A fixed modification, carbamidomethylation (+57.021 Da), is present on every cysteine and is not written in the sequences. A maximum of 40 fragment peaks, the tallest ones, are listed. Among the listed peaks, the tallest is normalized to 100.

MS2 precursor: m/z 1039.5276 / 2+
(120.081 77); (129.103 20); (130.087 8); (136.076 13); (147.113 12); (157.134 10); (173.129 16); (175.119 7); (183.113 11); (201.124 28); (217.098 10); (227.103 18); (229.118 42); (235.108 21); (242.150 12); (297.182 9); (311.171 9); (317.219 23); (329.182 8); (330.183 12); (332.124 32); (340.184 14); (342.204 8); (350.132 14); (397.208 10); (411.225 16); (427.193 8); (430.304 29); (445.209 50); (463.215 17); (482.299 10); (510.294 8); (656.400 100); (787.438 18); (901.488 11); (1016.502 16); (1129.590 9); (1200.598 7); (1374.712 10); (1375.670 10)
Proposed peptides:
- LDFSIQSSAIDNMPELGLK 99%
Modified residues: none | Formula: C91H148N22O31S | Error: +0.2 ppm | Share of listed intensity explained: 74% | From protein: Phosphoenolpyruvate synthase (ppsA, B4EX56) | Residues: 468-486
Matched peaks: 120.081 [imm. F]; 129.103 [y1-18]; 130.087 [y1-17]; 147.113 [y1]; 201.124 [a2]; 217.098 [FS-18 internal]; 227.103 [PE internal]; 229.118 [b2]; 235.108 [FS internal]; 242.150 [IQ internal]; 311.171 [SIQ-18 internal]; 317.219 [y3]; 329.182 [SIQ internal]; 397.208 [PELG internal]; 430.304 [y4]; 445.209 [b4-18]; 463.215 [b4]; 510.294 [PELGL internal]; 656.400 [y6]; 787.438 [y7]; 901.488 [y8]; 1016.502 [y9]; 1129.590 [y10]; 1374.712 [y13]

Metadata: Species listed for the study: Candida albicans and Proteus mirabilis HI4320. Recorded for this sample: strain: HI4320; medium: KBM cell culture medium; treatment: none (unconditioned medium); time: 5 h. Peptides were produced with trypsin as the protease. Instrument | Q Exactive HF.